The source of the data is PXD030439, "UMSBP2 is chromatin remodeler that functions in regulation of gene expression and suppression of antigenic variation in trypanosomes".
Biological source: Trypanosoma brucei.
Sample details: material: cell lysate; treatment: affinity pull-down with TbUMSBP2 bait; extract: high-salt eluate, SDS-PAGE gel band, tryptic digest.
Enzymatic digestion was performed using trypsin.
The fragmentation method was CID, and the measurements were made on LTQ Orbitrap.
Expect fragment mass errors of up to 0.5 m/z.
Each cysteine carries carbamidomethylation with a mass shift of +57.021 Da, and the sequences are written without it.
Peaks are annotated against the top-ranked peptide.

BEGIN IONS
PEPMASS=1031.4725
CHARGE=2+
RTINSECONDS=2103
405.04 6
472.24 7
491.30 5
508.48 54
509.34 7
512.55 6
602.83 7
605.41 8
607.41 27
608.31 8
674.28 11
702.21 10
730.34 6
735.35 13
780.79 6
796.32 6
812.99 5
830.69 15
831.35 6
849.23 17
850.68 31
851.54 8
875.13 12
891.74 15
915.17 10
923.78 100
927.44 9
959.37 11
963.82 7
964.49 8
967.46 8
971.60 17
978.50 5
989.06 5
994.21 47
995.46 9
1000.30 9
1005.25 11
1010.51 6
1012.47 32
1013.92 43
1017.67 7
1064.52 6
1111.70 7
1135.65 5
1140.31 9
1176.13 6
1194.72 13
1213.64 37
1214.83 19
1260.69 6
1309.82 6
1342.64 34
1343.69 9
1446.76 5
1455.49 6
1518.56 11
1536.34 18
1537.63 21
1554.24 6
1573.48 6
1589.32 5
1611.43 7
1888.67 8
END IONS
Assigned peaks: 508.48 y4 | 607.41 y5 | 735.35 y6 | 850.68 y7 | 1213.64 y10 | 1342.64 y11 | 875.13 y14²⁺ | 923.78 y15²⁺ | 849.23 b7 | 1012.47 b8 | 1455.49 b12 | 491.30 y4-NH3 | 702.21 b6-H2O | 831.35 b7-H2O | 1537.63 b13-NH3 | 509.34 y4 13C | 608.31 y5 13C | 851.54 y7 13C | 1214.83 y10 13C | 1343.69 y11 13C
Proposed peptide: ESPCM[Oxidation]VEYSIDQVGYLR
Assignment confidence: 0.99
Mods: oxidation on M5 | Molecular formula: C88H136N22O31S2 | Precursor mass error: +5.9 ppm | Matched intensity: 51% | From protein: DNA sliding clamp PCNA (Tb09.160.3710, Q38F34) | Location: 265-281